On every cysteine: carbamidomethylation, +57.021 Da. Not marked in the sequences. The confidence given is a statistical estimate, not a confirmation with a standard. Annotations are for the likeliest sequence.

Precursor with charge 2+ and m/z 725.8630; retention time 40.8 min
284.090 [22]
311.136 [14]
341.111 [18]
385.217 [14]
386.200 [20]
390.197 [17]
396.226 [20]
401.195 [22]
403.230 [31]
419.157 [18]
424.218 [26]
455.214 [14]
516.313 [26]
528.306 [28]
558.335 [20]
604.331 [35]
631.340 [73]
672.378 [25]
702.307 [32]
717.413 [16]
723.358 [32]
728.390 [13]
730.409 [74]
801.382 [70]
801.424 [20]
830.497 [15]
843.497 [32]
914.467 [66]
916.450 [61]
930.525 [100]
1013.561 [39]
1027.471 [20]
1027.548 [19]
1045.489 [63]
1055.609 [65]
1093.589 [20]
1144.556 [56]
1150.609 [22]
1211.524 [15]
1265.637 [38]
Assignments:
- b3-17, 284.09
- b4-17, 341.11
- y3-18, 385.22
- y3-17, 386.20
- y3, 403.23
- y4, 516.31
- y5, 631.34
- y6, 730.41
- y7, 843.50
- y8, 930.53
- y9, 1093.59
- y10, 1150.61
- y11, 1265.64
Possible sequences:
1. GQDGYSIVDLQQK (99%)
PTMs: none; Chemical formula: C62H99N17O23; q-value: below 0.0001; Measured neutral mass: 1449.711 Da; Order not fixed by the main ion series: G1-Q2, Q11-K13
Probably mixed in: M(+15.99)AKPEEVLIVEDENGNIVR, charge 3, m/z 724.37; its peaks: y5 558.34, y6 672.38, b7 801.38, y7 801.42, b8 914.47, y8 916.45, b9 1027.55, y9 1045.49, y10 1144.56

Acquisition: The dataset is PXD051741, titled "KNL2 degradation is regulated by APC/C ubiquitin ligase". Sample organism: Arabidopsis thaliana. Sample details: extract: IgG bead affinity purification, in-gel tryptic digest. The peptides result from digestion with trypsin. The mass spectrometer was maXis.